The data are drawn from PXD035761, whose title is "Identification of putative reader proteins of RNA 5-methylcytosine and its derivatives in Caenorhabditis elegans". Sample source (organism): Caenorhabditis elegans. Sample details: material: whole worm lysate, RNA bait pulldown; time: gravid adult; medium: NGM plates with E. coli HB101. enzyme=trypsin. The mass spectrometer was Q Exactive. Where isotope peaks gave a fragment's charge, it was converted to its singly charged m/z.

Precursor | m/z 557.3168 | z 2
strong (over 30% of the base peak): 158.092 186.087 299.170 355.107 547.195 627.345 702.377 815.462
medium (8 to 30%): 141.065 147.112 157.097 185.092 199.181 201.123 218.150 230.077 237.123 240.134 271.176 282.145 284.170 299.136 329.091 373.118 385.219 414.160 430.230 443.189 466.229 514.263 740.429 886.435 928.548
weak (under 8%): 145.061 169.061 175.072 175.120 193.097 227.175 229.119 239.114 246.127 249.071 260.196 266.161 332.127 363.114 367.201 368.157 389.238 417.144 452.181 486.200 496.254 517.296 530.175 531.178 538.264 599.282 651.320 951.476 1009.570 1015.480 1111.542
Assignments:
y1 147.112
y2 260.196
y3 389.238
y4 517.296
y6 702.377
y7 815.462
y8 928.548
b2 186.087
b3 299.170
y5-H2O 627.345
b2-NH3 169.061
b3-NH3 282.145
a2 158.092
a3 271.176
LI-CO internal 199.181
LI internal 227.175
GQQE internal 443.189
Suggested sequence: NALIGQQELK
Confidence: high
Runners-up: none close
Mods: none; Monoisotopic mass: 1112.6190 Da; Intensity explained: 55%; Backbone bonds with an ion: 7 of 9; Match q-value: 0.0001; Protein: rRNA-processing protein UTP23 homolog (C34E10.10, Q95QS4); Location: 174-183; Protein's organism: Caenorhabditis elegans; Order not shown by the fragments: N1-A2, G5-Q6